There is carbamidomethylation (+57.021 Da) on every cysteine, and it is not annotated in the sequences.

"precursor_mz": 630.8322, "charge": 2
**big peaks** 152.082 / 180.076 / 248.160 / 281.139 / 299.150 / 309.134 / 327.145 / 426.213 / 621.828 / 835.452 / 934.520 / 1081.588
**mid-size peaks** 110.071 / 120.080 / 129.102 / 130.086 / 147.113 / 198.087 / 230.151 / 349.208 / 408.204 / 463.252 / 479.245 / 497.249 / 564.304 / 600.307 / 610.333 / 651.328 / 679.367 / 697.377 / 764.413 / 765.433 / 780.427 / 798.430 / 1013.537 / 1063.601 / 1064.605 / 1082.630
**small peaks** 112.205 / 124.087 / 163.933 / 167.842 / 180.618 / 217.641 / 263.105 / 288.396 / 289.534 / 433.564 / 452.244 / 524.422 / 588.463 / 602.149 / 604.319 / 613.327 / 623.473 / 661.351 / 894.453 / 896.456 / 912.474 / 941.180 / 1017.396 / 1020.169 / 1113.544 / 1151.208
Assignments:
| m/z | ion |
|---|---|
| 147.113 | y1 |
| 248.160 | y2 |
| 349.208 | y3 |
| 463.252 | y4 |
| 564.304 | y5 |
| 651.328 | y6 |
| 764.413 | y7 |
| 835.452 | y8 |
| 934.520 | y9 |
| 1081.588 | y10 |
| 180.076 | b1 |
| 327.145 | b2 |
| 426.213 | b3 |
| 497.249 | b4 |
| 610.333 | b5 |
| 129.102 | y1-H2O |
| 130.086 | y1-NH3 |
| 230.151 | y2-H2O |
| 309.134 | b2-H2O |
| 408.204 | b3-H2O |
| 479.245 | b4-H2O |
| 894.453 | b8-H2O |
| 152.082 | a1 |
| 299.150 | a2 |
| 621.828 | parent-H2O++ |
| 110.071 | imm. H |
| 120.080 | imm. F |
Candidates:
1) [Acetyl]-HFVALSTNTTK [99%]
Modified residues: acetylation on the N-terminus; Formula: C56H89N15O18; Mass error: -0.9 ppm; Explained intensity: 78%; Bonds covered: 10 of 10; Species: Homo sapiens; Precursor neutral mass: 1259.650 Da

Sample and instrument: The sample derives from Homo sapiens. For digestion, trypsin was used. Fragmentation used: HCD.